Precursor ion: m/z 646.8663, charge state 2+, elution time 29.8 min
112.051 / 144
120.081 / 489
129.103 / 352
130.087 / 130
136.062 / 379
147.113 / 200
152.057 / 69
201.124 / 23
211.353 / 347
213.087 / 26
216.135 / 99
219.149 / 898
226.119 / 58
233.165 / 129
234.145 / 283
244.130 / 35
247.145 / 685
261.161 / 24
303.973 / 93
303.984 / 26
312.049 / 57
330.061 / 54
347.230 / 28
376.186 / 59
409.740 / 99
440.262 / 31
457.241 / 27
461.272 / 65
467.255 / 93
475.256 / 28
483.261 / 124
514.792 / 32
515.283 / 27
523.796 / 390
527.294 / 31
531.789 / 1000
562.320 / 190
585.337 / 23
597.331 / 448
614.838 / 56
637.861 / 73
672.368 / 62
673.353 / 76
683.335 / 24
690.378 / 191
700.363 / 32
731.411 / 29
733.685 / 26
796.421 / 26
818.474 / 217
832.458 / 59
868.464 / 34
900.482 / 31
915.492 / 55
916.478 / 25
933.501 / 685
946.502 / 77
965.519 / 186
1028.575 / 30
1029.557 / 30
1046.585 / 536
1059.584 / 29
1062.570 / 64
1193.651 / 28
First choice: VFIDKQTNLSK (0.99)
PTMs: none; Elemental formula: C58H97N15O18; Precursor error: +3.4 ppm; Matched intensity: 71%; Bonds covered: 10 of 10; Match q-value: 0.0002; Precursor neutral mass: 1291.718 Da
Peak identities: y1 (147.113) | y2 (234.145) | y3 (347.230) | y4 (461.272) | y5 (562.320) | y6 (690.378) | y7 (818.474) | y7(2+) (409.740) | y8 (933.501) | y8(2+) (467.255) | y9 (1046.585) | y9(2+) (523.796) | y10 (1193.651) | y10(2+) (597.331) | b2 (247.145) | b4 (475.256) | b6 (731.411) | b7 (832.458) | b8 (946.502) | b9 (1059.584) | y1-H2O (129.103) | y1-NH3 (130.087) | y2-H2O (216.135) | y6-H2O (672.368) | y6-NH3 (673.353) | y8-H2O (915.492) | y8-NH3 (916.478) | y9-H2O (1028.575) | y9-NH3 (1029.557) | y9-H2O(2+) (514.792) | y9-NH3(2+) (515.283) | b4-H2O (457.241) | b5-H2O (585.337) | a2 (219.149) | precursor-H2O(2+) (637.861) | internal LS (201.124) | internal FI-CO (233.165) | internal DK (244.130) | internal FI (261.161) | internal FID (376.186) | Imm-F (120.081)
Probable co-eluting peptide: ETPPGGNLSPAPR, charge 2, m/z 646.84; its peaks: y4 (440.262) | y5 (527.294) | y9 (868.464) | y10 (965.519) | y11 (1062.570)

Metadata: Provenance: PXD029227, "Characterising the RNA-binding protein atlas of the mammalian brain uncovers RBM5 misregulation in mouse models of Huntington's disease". The sample was taken from Mus musculus. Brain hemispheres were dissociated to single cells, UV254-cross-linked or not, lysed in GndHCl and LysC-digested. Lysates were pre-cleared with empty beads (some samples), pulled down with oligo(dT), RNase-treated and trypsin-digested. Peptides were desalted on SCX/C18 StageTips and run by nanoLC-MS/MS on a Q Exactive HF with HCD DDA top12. The sample: material: brain hemisphere dissociated cells; genotype: wild type (R6/2 littermate); treatment: UV cross-linked (254 nm); extract: oligo(dT) pull-down of RNA-bound peptides; method: Q Exactive HF, C18 nanoLC, DDA. Proteins were subjected to digestion with trypsin. Precursor fragmentation: HCD.